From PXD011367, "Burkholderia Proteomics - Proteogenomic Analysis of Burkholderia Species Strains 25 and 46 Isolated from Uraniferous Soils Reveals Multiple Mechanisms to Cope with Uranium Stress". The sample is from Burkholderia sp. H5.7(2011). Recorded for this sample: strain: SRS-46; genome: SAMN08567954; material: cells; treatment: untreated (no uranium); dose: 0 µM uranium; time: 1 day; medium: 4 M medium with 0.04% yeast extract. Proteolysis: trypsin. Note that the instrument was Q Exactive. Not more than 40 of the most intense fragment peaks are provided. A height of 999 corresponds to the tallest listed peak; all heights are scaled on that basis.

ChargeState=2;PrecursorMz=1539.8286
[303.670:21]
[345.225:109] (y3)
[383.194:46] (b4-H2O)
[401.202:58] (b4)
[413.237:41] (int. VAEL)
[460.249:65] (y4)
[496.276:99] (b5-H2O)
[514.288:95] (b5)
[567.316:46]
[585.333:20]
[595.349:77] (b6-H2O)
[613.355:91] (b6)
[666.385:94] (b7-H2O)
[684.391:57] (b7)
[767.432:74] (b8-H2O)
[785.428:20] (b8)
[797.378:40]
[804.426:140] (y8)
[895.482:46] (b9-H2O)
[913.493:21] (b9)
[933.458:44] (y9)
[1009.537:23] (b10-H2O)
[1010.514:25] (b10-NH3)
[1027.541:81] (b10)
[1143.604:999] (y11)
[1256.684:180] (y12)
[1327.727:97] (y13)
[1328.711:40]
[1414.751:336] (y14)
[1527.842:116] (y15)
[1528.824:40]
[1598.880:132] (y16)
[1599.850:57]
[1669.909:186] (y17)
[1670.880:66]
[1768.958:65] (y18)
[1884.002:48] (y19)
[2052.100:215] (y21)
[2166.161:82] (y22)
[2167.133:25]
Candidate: TVAELVATQNPADVAALSALPLEGSTVDAVR (moderate, 65%); or TVAELVATQNPADVAALSALPLDGTTVDAVR (very weak, 30%)
More than one peptide fits the precursor and some of the fragments.